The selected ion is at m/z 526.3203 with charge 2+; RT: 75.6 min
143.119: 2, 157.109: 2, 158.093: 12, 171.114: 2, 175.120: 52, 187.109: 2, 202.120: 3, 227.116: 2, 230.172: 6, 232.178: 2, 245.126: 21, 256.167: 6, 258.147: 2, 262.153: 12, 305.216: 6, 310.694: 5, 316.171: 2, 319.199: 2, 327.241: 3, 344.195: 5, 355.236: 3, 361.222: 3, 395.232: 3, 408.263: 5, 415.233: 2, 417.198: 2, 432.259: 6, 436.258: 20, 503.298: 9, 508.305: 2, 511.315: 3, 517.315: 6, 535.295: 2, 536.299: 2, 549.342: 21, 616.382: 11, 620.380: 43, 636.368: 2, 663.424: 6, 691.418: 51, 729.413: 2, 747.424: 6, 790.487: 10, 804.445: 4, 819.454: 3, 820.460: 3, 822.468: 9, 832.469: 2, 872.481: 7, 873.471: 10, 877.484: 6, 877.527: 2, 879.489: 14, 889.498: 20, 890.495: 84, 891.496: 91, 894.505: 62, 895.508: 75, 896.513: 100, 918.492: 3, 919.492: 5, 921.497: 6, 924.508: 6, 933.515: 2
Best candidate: [TMTpro]-MLAAVSR
Certainty: 99%
Modified residues: a TMTpro tag on the N-terminus | Precursor mass error: +7.6 ppm | Share of listed intensity explained: 36% | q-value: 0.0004 | Species: Mus musculus | Order not fixed by the main ion series: none
Explained peaks:
143.119: 2 none, 157.109: 2 y1-H2O+, 158.093: 12 y1-NH3+, 171.114: 2 none, 175.120: 52 y1+, 187.109: 2 none, 202.120: 3 none, 227.116: 2 none, 230.172: 6 none, 232.178: 2 none, 245.126: 21 y2-NH3+, 256.167: 6 int LAA, 258.147: 2 int AVS, 262.153: 12 y2+, 305.216: 6 intact tag, 310.694: 5 none, 316.171: 2 none, 319.199: 2 none, 327.241: 3 none, 344.195: 5 y3-NH3+, 355.236: 3 int LAAV, 361.222: 3 y3+, 395.232: 3 none, 408.263: 5 a1+, 415.233: 2 y4-NH3+, 417.198: 2 none, 432.259: 6 y4+, 436.258: 20 b1+, 503.298: 9 y5+, 508.305: 2 none, 511.315: 3 none, 517.315: 6 precursor-H2O++, 535.295: 2 none, 536.299: 2 none, 549.342: 21 b2+, 616.382: 11 y6+, 620.380: 43 b3+, 636.368: 2 none, 663.424: 6 a4+, 691.418: 51 b4+, 729.413: 2 none, 747.424: 6 none, 790.487: 10 b5+, 804.445: 4 none, 819.454: 3 none, 820.460: 3 none, 822.468: 9 none, 832.469: 2 none, 872.481: 7 none, 873.471: 10 none, 877.484: 6 none, 877.527: 2 b6+, 879.489: 14 none, 889.498: 20 none, 890.495: 84 none, 891.496: 91 none, 894.505: 62 none, 895.508: 75 none, 896.513: 100 none, 918.492: 3 none, 919.492: 5 none, 921.497: 6 none, 924.508: 6 none, 933.515: 2 none

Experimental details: The sample under study is from Mus musculus. Recorded for this sample: run type: fraction series; material: hippocampus; fraction: 7. Proteolysis was carried out with trypsin. Spectra were acquired by HCD fragmentation; the instrument was Orbitrap Exploris 480.